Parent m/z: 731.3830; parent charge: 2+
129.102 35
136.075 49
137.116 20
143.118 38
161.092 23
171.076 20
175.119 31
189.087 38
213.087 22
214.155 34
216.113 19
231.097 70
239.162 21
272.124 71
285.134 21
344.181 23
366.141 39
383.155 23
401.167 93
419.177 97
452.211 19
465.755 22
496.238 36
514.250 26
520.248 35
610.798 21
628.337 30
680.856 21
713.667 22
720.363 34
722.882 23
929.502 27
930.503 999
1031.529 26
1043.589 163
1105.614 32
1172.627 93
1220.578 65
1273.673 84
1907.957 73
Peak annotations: 136.075 = Imm-Y, 137.116 = y1-H2O, 161.092 = a2, 171.076 = b2-H2O, 189.087 = b2, 213.087 = internal TE-H2O, 231.097 = internal TE, 272.124 = b3-H2O, 344.181 = internal TEL, 401.167 = b4-H2O, 419.177 = b4, 465.755 = y8²⁺, 514.250 = b5-H2O, 520.248 = y4, 628.337 = y11-H2O²⁺, 720.363 = y6, 930.503 = y8, 1043.589 = y9, 1172.627 = y10, 1273.673 = y11
Possible peptides:
* STTELPLTVSYDK(+8) (prob. 99%)
PTMs: a heavy SILAC label on K13
Formula: C58[13C]6H104N12[15N]2O24
Calculated mass: 1460.7490 Da
Precursor error: +1.7 ppm
Cleavages seen: 6 of 12
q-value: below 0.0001
Protein: Lipid scramblase CLPTM1L (CLPTM1L, Q96KA5)
Species: Homo sapiens
Neutral mass: 1460.751 Da
Residues the ladder does not order: S1-T2, P6-L7, T8-V9, S10-K13

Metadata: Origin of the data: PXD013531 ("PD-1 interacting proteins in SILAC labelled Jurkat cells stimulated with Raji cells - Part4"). Sampled organism(s): Homo sapiens. The sample: strain: Jurkat T cells with heavy-labelled Raji B cells; material: PD-1-OST affinity-purified complexes from cell lysate; extract: Strep-Tactin affinity purification. Digestion was done with trypsin. MS instrument: Orbitrap Fusion Lumos. Fragments with a clear isotope pattern were recalculated as singly charged ions.